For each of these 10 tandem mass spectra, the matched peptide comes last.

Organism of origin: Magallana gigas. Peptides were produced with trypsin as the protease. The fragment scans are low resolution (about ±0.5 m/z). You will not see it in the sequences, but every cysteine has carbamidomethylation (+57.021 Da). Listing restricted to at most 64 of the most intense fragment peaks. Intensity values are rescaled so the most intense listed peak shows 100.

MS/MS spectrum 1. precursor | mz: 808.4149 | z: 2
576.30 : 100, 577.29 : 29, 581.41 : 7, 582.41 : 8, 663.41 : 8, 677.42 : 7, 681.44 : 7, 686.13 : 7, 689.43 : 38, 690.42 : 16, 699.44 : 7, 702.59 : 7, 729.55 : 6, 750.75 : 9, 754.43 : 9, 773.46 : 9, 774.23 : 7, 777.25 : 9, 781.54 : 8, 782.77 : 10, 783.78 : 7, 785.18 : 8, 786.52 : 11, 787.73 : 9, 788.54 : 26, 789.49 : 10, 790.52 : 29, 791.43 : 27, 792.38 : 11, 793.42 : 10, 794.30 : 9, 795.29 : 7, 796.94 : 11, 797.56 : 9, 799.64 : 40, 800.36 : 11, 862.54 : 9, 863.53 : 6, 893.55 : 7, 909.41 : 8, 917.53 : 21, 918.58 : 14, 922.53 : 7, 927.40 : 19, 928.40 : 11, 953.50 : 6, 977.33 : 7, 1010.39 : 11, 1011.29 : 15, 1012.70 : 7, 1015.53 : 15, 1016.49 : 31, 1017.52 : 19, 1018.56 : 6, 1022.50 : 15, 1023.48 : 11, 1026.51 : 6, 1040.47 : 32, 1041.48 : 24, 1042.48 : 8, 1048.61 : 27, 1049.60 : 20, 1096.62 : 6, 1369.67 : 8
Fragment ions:
576.30	y6+
577.29	y6+ M+1
681.44	b6-H2O+
689.43	y7+
690.42	y7+ M+1
699.44	b6+
788.54	y8+
789.49	y8+ M+1
799.64	precursor-H2O++
909.41	b8-H2O+
917.53	y9+
918.58	y9+ M+1
927.40	b8+
928.40	b8+ M+1
1022.50	b9-H2O+
1023.48	b9-H2O+ M+1
1040.47	b9+
1041.48	b9+ M+1
1048.61	y10+
1049.60	y10+ M+1
1369.67	y13+
Possible peptides: {"VFSSFMEVIPFGGAK": 0.90}
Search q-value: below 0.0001
Measured neutral mass: 1614.815 Da

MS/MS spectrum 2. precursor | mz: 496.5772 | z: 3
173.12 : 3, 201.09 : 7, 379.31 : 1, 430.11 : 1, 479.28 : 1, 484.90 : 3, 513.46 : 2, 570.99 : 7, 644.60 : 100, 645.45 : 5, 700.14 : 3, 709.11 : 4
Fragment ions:
173.12	a2+
201.09	b2+
379.31	y3+
513.46	y8++
570.99	y9++
644.60	y10++
709.11	y11++
Possible peptides: {"AEFDEFEKLFGR": 0.90}
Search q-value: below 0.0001
Measured neutral mass: 1486.710 Da

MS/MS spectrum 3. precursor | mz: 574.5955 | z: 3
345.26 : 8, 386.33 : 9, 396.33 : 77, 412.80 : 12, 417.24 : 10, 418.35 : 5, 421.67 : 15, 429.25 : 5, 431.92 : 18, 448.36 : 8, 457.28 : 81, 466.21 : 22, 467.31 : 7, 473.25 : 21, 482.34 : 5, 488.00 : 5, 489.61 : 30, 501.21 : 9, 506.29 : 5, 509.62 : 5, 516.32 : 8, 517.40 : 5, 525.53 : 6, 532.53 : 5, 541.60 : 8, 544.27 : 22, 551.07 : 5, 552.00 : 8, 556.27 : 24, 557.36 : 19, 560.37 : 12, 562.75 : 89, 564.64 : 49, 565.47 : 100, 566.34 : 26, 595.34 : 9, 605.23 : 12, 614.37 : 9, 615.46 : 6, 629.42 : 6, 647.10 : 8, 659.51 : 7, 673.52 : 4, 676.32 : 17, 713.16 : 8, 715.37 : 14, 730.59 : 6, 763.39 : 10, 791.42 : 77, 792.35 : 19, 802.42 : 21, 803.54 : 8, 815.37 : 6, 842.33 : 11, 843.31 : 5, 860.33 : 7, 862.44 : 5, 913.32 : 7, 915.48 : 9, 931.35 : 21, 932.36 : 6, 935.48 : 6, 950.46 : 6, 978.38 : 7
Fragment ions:
396.33	y6++
421.67	b9-H2O++
429.25	b4+
431.92	y7++
457.28	b10-H2O++
466.21	b10++
564.64	b12++
595.34	y4+
676.32	y5-H2O+
791.42	y6+
792.35	y6+ M+1
842.33	b9-H2O+
843.31	b9-H2O+ M+1
860.33	b9+
862.44	y7+
931.35	b10+
932.36	b10+ M+1
Possible peptides: {"ANNEAGDSTAPVQEYR": 0.99}
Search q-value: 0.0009
Measured neutral mass: 1720.765 Da

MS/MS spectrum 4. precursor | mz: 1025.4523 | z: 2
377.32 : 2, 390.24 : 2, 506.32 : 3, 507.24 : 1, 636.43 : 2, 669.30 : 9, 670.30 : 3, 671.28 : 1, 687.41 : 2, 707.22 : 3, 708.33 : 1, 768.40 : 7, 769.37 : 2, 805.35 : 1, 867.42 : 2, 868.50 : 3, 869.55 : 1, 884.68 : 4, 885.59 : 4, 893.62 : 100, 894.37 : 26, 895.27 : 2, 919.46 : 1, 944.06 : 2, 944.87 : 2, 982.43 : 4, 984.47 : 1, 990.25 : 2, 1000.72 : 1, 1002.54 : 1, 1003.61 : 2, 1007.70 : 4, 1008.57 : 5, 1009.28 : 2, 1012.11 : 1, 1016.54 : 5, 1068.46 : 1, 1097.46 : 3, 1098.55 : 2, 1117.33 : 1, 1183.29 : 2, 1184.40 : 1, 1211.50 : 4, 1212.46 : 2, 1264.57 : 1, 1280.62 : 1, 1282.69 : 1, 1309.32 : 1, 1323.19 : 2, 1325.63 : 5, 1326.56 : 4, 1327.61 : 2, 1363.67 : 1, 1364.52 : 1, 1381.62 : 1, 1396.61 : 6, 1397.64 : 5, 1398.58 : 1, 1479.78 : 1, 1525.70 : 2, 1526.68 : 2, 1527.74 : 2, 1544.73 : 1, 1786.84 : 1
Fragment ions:
377.32	y3+
506.32	y4+
669.30	y5+
670.30	y5+ M+1
707.22	b6-H2O+
708.33	b6-H2O+ M+1
768.40	y6+
769.37	y6+ M+1
867.42	y7+
893.62	y15++
944.06	y16++
982.43	y8+
1016.54	precursor-H2O++
1068.46	b9+
1097.46	y9+
1098.55	y9+ M+1
1211.50	y10+
1212.46	y10+ M+1
1325.63	y11+
1326.56	y11+ M+1
1381.62	b12+
1396.61	y12+
1397.64	y12+ M+1
1526.68	b13-H2O+
1527.74	b13-H2O+ M+1
Possible peptides: {"YTPYEANNDDVVYEMAR": 0.90}
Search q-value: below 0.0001
Measured neutral mass: 2048.890 Da

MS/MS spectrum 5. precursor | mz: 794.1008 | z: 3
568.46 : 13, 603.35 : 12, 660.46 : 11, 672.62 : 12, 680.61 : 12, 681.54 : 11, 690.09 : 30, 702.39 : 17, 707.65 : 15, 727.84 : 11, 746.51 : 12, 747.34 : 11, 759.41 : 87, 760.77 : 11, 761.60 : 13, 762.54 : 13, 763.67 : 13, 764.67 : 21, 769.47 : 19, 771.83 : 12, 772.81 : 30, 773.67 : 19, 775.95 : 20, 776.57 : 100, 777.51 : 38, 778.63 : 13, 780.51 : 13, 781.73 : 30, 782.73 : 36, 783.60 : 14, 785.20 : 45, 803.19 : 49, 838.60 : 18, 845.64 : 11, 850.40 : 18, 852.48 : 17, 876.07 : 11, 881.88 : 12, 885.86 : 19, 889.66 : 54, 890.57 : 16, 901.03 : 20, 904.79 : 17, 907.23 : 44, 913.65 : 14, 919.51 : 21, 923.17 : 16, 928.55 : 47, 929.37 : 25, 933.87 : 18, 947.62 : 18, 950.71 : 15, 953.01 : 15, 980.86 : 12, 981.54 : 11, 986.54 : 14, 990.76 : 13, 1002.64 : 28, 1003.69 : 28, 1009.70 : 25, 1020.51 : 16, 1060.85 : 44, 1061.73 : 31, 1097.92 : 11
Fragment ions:
568.46	b6+
690.09	b15++
746.51	b16++
776.57	y6+
777.51	y6+ M+1
781.73	b8+
803.19	b17++
838.60	b9+
850.40	y16++
889.66	y7+
890.57	y7+ M+1
907.23	y17++
1002.64	y8+
1020.51	y19++
Possible peptides: {"GGNILINVGPTADGVIIPVFEER": 0.90}
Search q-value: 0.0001
Measured neutral mass: 2379.281 Da

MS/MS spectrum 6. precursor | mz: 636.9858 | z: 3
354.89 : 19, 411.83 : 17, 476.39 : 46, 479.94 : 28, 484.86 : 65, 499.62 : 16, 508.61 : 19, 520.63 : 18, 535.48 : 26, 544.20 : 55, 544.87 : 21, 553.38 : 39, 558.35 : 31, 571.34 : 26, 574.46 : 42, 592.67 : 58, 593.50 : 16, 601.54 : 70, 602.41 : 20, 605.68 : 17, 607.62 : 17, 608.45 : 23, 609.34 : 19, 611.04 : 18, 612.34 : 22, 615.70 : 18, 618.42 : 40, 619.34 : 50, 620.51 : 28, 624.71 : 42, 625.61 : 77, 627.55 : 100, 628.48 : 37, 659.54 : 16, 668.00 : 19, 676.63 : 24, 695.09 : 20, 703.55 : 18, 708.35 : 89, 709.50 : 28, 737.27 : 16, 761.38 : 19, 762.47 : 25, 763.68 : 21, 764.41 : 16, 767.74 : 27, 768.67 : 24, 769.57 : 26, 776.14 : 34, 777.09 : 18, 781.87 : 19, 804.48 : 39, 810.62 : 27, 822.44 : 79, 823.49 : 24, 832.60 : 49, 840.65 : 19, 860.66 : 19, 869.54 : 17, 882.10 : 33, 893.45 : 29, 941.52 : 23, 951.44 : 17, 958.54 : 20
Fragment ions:
354.89	y6++
544.20	b10++
558.35	b5+
571.34	y10++
601.54	b11++
676.63	y12++ or b13-H2O++
708.35	y6+
709.50	y6+ M+1
822.44	y7+
823.49	y7+ M+1
869.54	b8+
882.10	b16++
893.45	y8+
Possible peptides: {"KQGMLPLTFANPADYDK": 0.99}
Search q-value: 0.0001
Measured neutral mass: 1907.936 Da

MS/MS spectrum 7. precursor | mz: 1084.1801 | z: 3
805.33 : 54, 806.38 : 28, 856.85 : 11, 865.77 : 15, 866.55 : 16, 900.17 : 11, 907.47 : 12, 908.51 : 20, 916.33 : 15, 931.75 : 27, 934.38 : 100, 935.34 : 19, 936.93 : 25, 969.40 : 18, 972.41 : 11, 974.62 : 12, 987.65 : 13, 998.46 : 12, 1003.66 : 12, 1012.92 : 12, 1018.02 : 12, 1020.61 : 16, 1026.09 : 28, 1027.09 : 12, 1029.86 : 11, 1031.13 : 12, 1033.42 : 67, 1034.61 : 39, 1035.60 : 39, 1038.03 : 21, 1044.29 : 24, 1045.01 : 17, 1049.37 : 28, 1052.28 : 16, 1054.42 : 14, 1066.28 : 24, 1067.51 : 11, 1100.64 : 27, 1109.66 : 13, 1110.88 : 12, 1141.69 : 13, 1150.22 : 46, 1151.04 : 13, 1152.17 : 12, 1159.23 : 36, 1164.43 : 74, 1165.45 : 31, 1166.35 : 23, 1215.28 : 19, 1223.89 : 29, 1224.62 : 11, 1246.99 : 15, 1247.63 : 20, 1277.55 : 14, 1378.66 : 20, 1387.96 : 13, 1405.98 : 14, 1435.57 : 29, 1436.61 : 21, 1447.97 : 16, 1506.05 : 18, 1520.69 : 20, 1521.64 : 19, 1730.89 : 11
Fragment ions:
805.33	y7+
806.38	y7+ M+1
908.51	b16++
916.33	y8-H2O+
934.38	y8+
935.34	y8+ M+1
936.93	b17++
987.65	b18++
1033.42	y9+
1034.61	y9+ M+1
1100.64	b20-H2O++
1109.66	b20++
1150.22	b21-H2O++
1159.23	b21++
1164.43	y10+
1165.45	y10+ M+1
1223.89	b22++
1247.63	b11+
1277.55	y11+
1378.66	y12+
1435.57	y13+
1436.61	y13+ M+1
1447.97	y26++
1520.69	b13+
1521.64	b13+ M+1
1730.89	y16+
Possible peptides: {"LQDYGFHSPTTSWPVVGTLMVEPTESEDK": 0.90}
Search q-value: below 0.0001
Measured neutral mass: 3249.518 Da

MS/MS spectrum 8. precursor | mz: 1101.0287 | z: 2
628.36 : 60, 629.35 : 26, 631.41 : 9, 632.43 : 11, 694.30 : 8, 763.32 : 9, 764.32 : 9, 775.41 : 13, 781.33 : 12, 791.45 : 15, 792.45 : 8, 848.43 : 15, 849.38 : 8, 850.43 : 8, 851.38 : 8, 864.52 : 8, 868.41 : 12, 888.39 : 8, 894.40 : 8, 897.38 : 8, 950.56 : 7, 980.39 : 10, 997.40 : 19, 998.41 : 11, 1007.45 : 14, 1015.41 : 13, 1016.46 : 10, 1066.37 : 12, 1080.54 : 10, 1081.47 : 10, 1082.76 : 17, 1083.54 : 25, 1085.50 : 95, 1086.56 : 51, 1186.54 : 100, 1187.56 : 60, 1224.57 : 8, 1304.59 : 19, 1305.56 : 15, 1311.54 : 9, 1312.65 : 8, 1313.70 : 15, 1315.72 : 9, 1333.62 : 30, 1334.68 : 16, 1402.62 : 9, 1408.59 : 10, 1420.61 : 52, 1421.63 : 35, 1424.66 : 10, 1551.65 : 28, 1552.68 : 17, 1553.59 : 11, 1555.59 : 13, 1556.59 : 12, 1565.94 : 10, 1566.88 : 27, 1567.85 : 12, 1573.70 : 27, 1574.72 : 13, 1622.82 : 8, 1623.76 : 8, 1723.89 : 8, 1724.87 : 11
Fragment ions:
631.41	y5+
763.32	b7-H2O+
781.33	b7+
868.41	b8+
997.40	b9-H2O+
1015.41	b9+
1016.46	b9+ M+1
1085.50	y9+
1086.56	y9+ M+1
1186.54	y10+
1187.56	y10+ M+1
1311.54	b12-NH3+
1312.65	b12-NH3+ M+1
1333.62	y11+
1334.68	y11+ M+1
1402.62	y12-H2O+
1420.61	y12+
1421.63	y12+ M+1
1551.65	y13+
1622.82	y14+
1623.76	y14+ M+1
1723.89	y15+
Possible peptides: {"TYNVTAMSFTPDEIVEEVR": 0.90}
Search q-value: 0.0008
Measured neutral mass: 2200.043 Da

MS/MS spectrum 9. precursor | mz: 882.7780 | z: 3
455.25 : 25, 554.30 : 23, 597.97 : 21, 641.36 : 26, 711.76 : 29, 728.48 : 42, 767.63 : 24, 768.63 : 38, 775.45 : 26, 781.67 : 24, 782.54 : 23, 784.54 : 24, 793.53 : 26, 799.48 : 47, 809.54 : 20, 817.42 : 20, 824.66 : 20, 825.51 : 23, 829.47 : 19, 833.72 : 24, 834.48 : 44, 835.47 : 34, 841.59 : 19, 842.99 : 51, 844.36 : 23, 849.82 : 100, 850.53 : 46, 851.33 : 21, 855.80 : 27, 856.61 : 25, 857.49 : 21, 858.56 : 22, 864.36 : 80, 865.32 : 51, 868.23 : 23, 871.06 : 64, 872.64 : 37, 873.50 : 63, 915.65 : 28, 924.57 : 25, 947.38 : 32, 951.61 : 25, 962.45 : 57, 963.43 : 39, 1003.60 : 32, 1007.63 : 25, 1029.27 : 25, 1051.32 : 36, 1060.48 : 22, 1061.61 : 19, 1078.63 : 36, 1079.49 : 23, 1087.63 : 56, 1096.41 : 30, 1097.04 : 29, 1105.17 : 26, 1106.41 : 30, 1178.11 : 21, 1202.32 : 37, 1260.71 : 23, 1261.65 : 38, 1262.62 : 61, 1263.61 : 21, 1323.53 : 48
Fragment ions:
455.25	y4+
554.30	y5+
641.36	y6+
728.48	y7+
784.54	b14-H2O++
793.53	b14++
799.48	y8+
842.99	b15++
915.65	b16-H2O++
924.57	b16++
962.45	y9+
963.43	y9+ M+1
1003.60	b18++
1007.63	y19++
1178.11	y22++
1202.32	b22++
Possible peptides: {"QYNVQSGQTHSLLEVYASSVPNPK": 0.90}
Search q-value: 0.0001
Measured neutral mass: 2645.312 Da

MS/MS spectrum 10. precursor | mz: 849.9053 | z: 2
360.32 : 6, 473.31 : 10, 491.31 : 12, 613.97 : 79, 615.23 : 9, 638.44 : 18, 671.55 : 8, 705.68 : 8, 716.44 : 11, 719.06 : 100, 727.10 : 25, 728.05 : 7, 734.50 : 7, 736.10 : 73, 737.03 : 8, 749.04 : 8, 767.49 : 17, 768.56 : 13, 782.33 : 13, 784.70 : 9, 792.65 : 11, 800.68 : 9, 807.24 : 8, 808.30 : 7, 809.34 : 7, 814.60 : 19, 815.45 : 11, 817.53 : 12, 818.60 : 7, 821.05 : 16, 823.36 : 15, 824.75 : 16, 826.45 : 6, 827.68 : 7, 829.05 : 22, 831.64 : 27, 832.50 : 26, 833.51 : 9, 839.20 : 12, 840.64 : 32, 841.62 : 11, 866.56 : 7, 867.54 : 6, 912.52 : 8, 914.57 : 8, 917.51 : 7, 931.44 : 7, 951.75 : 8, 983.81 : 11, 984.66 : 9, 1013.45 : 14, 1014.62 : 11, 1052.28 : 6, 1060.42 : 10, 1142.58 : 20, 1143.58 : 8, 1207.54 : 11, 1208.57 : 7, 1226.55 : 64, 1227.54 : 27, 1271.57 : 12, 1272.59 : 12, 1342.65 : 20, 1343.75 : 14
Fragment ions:
473.31	y5-H2O+
491.31	y5+
638.44	y6+
736.10	y13++
767.49	y7+
792.65	y14++
840.64	precursor-H2O++
866.56	y8+
931.44	b8+
1013.45	y9+
1014.62	y9+ M+1
1060.42	b9+
1142.58	y10+
1143.58	y10+ M+1
1207.54	b10+
1208.57	b10+ M+1
1271.57	y11+
1272.59	y11+ M+1
1342.65	y12+
1343.75	y12+ M+1
Possible peptides: {"NIQAEEM[+15.9949]VEFSSGLK via the M+1 peak": 0.90}
Measured neutral mass: 1697.796 Da (M+1 peak)